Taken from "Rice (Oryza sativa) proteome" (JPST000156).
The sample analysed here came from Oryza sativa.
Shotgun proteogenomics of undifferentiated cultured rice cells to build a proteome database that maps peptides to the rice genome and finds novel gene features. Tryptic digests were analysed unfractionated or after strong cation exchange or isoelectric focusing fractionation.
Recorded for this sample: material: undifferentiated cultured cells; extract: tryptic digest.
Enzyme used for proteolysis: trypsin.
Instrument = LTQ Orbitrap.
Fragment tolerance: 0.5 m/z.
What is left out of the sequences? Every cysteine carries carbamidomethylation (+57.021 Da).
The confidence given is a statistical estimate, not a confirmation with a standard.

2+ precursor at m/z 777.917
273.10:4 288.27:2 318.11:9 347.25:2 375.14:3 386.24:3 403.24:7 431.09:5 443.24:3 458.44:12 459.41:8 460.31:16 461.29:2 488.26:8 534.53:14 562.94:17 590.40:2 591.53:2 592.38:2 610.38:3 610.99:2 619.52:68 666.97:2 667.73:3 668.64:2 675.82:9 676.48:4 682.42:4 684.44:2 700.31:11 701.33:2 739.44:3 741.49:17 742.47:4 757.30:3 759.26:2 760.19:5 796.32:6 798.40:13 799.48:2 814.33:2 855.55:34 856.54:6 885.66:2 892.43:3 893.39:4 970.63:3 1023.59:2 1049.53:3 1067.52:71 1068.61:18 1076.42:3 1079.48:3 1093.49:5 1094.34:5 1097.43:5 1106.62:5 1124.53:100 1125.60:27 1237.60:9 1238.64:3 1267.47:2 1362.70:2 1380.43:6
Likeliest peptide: FGILGPDGGPGEGLLR
ID confidence: 99%
Other possibilities: none found
PTMs: none
Molecular formula: C70H111N19O21
Matched intensity: 86%
Order not shown by the fragments: F1-G2, P6-D7, P10-E12, G13-L14, L15-R16
Matched peaks:
- y12, 1124.53
- y11, 1067.52
- y13++, 619.52
- y9, 855.55
- y12 M+1, 1125.60
- y11 M+1, 1068.61
- y7, 741.49
- y12++, 562.94
- a5, 460.31
- y11++, 534.53
- y8, 798.40
- y4, 458.44
- b7, 700.31
- b3, 318.11
- y13, 1237.60
- y14++, 675.82
- b5, 488.26
- a4, 403.24
- y9 M+1, 856.54
- b9-H2O, 796.32
- y12-H2O, 1106.62
- b12, 1097.43
- b4, 431.09
- y7 M+1, 742.47
- b7-H2O, 682.42
- b10-H2O, 893.39
- b8-H2O, 739.44
- y11-H2O, 1049.53
- b8, 757.30
- b12-H2O, 1079.48
- y13 M+1, 1238.64
- b9, 814.33
- b15-H2O, 1362.70
- y8 M+1, 799.48
- b14, 1267.47
- b7 M+1, 701.33